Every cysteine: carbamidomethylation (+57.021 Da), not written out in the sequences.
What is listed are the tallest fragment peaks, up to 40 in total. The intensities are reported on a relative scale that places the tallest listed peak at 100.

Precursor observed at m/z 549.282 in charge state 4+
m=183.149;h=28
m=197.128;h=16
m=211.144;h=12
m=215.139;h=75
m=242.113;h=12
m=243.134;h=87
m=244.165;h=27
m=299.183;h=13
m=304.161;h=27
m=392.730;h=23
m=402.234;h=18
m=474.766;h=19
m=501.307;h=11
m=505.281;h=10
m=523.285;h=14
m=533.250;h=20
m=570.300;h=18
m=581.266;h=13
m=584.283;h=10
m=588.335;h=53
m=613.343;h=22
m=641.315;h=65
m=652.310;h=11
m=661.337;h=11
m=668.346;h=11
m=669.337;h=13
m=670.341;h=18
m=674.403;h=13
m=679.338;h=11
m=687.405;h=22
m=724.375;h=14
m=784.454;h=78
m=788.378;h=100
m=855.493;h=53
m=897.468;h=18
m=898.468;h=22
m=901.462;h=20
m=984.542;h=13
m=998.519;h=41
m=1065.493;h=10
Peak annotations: y(5) = 584.283 | y(6) = 641.315 | y(7) = 788.378 | y(8) = 901.462 | y(9) = 998.519 | b(5) = 581.266 | b(6) = 652.310 | b(11)-H2O = 1065.493 | b(11)-H2O++ = 533.250
Proposed peptide: KEGEHAATSATLPIFGSGHQR, 0.90
Formula: C94H148N30O31
Calculated mass: 2193.0927 Da
Bonds covered: 7 of 20
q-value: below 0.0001

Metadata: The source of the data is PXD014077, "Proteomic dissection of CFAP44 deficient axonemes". The sample under study is from Leishmania mexicana MHOM/GT/2001/U1103. Experimental condition: strain: MHOM/GT/2001/U1103 Cas9 T7; material: flagellar skeletons (axonemes) of promastigotes; genotype: parental (Cas9 T7); extract: detergent- and salt-insoluble flagellar skeleton fraction. Digestion of the proteins employed trypsin. Spectra were recorded on Q Exactive using HCD fragmentation.